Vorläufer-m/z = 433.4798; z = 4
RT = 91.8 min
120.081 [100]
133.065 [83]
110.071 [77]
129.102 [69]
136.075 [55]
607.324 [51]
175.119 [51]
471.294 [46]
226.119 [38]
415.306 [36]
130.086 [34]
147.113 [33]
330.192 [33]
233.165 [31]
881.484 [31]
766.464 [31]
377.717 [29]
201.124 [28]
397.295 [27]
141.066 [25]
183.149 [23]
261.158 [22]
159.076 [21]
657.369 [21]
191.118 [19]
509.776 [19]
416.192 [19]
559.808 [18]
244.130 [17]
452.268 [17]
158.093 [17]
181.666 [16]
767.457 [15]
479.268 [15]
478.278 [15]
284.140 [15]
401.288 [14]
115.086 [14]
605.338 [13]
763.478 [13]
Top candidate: ADLTRPAINHYFANK
Estimated confidence: possible, 60%
Competing matches: none
Neutral mass: 1729.890 Da
Annotated peaks: 120.081 -> imm F; 110.071 -> imm H; 129.102 -> y1-H2O; 136.075 -> imm Y; 130.086 -> y1-NH3; 147.113 -> y1; 261.158 -> y2; 159.076 -> a2; 244.130 -> y2-NH3; 479.268 -> y4

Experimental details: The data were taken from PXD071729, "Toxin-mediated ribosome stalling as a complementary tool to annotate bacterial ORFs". Sample source (organism): Mycobacterium tuberculosis H37Rv. Protein digestion was performed with trypsin. For these measurements the instrument was Orbitrap Eclipse.